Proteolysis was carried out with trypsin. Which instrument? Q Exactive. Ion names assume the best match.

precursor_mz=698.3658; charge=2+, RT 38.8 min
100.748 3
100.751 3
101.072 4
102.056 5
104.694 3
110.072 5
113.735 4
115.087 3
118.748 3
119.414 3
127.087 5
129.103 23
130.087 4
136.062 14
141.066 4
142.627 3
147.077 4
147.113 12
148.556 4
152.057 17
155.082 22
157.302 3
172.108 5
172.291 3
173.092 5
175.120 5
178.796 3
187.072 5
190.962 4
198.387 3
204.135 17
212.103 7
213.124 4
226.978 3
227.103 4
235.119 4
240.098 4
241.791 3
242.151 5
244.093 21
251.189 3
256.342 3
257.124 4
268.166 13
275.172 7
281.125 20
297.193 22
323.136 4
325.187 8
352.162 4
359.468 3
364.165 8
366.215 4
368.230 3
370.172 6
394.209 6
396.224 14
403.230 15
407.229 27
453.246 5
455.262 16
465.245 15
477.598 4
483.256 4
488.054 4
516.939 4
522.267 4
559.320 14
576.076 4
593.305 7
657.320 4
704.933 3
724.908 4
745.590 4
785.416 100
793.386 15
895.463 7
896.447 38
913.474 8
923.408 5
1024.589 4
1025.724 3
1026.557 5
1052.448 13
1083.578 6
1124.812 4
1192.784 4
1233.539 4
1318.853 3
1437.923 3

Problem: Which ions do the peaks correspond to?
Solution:
ion	m/z
y1	147.113
y2	204.135
y3	275.172
y4	403.230
y6	559.320
y8	785.416
y9	913.474
y10	1026.557
y11	1083.578
b5	370.172
b6	483.256
y1-H2O	129.103
y1-NH3	130.087
y9-H2O	895.463
y9-NH3	896.447
b2-H2O	141.066
b5-H2O	352.162
b6-H2O	465.245
b7-H2O	593.305
a6	455.262
internal GPG	212.103
internal QAG	257.124
internal PGL	268.166
internal GPGL	325.187
internal PGLQ	396.224
Imm-Q	101.072
Imm-E	102.056

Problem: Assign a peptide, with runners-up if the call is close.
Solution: ASGPGLQPEGVQAGK
How sure: secure

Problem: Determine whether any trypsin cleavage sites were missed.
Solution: Missed sites: 0.